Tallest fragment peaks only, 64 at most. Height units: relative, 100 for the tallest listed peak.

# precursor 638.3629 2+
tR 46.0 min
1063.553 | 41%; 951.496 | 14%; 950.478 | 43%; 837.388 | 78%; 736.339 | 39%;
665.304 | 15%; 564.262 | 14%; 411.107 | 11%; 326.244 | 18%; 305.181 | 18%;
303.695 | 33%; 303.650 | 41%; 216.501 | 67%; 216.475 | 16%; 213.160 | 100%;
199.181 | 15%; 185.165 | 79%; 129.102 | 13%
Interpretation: IVILTATSGDTGK [0.99]
Mods: none
Elemental formula: C55H98N14O20
Matched intensity: 70%
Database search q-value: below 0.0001
From protein: Threonine synthase (IGS65_007990, A0AAX1K1Z2)
Precursor neutral mass: 1274.711 Da
Residues the ladder does not order: I1-V2, S8-D10, T11-K13
Peak assignments: 129.102 is y1-H2O, 185.165 is a2, 213.160 is b2, 305.181 is y3, 326.244 is b3, 564.262 is y6, 665.304 is y7, 736.339 is y8, 837.388 is y9, 950.478 is y10, 1063.553 is y11

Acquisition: The sample derives from Streptococcus mutans serotype C. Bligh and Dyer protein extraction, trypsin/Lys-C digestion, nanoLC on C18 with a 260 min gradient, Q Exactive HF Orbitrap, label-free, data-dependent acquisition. Experimental condition: material: cytoplasmic membrane; medium: Terleckyj defined medium; genotype: wild type. Proteins were subjected to digestion with trypsin. Note that the instrument was Q Exactive HF.